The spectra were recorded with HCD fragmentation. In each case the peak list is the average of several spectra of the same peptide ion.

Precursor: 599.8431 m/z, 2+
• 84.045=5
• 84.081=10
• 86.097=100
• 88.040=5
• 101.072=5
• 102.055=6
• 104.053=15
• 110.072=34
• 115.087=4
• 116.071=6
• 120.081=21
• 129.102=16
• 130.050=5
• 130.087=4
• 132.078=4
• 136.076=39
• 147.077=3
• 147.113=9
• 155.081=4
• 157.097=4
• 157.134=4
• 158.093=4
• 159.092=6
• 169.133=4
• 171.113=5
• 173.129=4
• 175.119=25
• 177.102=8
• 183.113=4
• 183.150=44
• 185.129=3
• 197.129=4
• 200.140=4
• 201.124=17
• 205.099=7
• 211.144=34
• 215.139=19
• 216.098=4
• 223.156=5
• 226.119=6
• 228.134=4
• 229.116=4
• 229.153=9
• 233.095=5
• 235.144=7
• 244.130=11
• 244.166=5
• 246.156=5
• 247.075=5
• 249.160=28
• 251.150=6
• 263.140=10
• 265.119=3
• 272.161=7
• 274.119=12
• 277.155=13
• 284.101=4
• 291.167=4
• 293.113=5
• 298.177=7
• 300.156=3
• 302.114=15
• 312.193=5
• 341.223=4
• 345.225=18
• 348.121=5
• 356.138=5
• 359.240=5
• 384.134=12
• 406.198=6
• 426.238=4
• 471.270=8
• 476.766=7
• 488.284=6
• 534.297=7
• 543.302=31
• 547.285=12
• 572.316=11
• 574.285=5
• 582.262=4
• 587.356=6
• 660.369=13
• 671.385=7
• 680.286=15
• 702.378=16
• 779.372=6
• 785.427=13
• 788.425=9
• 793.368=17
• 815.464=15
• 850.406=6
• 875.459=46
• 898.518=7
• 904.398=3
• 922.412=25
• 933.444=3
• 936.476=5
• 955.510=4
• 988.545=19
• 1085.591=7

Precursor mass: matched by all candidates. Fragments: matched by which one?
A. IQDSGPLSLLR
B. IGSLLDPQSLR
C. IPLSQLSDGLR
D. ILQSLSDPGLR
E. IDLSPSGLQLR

It is C, IPLSQLSDGLR. Match counts for b and y ions: 3 for A, 5 for B, 10 for C, 4 for D and 4 for E.

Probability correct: 99%
Labelled peaks: 86.10 -> imm. L/I, 875.46 -> y8+, 183.15 -> a2+, 211.14 -> b2+, 543.30 -> y10++, 175.12 -> y1+, 988.55 -> y9+, 345.23 -> y3+, 660.37 -> y6+, 547.29 -> y5+, 788.43 -> y7+, 534.30 -> y10-H2O++, 1085.59 -> y10+, 298.18 -> int(PLS), 84.05 -> imm. Q-NH3, 101.07 -> imm. Q, 88.04 -> imm. D, 426.24 -> int(PLSQ), 158.09 -> y1-NH3+